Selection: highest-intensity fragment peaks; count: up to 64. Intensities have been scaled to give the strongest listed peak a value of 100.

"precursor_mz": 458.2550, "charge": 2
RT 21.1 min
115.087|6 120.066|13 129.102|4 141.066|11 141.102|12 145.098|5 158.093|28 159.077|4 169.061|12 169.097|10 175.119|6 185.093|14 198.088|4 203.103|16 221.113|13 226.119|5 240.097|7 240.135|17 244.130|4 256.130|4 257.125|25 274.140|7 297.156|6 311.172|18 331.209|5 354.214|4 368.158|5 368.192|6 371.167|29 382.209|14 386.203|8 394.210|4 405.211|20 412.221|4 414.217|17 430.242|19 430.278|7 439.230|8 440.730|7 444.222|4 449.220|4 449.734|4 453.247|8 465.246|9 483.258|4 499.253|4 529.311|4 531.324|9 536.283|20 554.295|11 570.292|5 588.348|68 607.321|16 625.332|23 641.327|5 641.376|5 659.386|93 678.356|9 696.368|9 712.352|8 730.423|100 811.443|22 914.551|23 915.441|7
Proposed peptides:
  NAAAGTVVGR [0.99]
Formula: C37H66N14O13; Monoisotopic mass: 914.4934 Da; Explained intensity: 44%; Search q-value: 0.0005; Organism: Homo sapiens; Measured neutral mass: 914.495 Da; Order taken from the database: N1-A2, V8-G9
Interpreted peaks: y1 +R = 175.119 | y3 +VG = 331.209 | y4 +V = 430.278 | y5 +T = 531.324 | y6 +G = 588.348 | y7 +A = 659.386 | y8 +A = 730.423 | b3 +NAA = 257.125 | y7-H2O = 641.376 | b2-NH3 = 169.061 | b3-NH3 = 240.097 | b5-NH3 = 368.158 | a2 = 158.093 | GT-H2O internal = 141.066 | GT internal = 159.077

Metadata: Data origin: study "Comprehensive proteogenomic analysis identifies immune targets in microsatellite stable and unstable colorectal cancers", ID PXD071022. The sample comes from Homo sapiens. Conditions of this sample: material: primary tumor tissue (colon); clinical group: colorectal adenocarcinoma; extract: HLA class I peptides (W6/32 immunoprecipitation). Take into account that no protease digestion was applied to these peptides. What were the spectra measured on? Orbitrap Ascend.